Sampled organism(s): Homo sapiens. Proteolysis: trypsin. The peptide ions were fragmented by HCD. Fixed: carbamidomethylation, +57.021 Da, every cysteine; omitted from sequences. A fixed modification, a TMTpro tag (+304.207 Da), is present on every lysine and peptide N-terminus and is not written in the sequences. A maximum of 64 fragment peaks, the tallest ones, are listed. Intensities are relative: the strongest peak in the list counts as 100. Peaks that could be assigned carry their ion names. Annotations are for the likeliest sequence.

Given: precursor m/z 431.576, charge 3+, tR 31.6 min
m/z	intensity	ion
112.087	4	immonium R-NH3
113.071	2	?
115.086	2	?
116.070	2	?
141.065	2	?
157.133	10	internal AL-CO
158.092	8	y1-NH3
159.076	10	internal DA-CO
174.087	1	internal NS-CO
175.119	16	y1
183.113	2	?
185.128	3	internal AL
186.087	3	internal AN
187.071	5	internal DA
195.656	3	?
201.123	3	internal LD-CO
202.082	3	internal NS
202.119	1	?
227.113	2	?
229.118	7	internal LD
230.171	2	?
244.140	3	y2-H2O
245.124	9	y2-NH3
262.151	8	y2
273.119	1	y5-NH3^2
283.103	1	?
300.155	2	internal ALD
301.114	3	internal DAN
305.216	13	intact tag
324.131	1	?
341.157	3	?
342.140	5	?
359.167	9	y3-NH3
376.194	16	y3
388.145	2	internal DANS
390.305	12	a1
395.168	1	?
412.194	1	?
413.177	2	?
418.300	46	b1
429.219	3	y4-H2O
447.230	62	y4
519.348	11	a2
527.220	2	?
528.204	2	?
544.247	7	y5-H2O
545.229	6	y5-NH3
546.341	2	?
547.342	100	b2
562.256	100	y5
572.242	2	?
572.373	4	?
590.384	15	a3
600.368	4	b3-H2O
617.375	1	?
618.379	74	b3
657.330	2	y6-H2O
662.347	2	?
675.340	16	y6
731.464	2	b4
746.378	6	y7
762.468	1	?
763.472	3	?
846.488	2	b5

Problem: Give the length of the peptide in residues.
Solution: Residues: 9.

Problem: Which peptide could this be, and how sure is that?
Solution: LEALDANSR
Confidence: 99%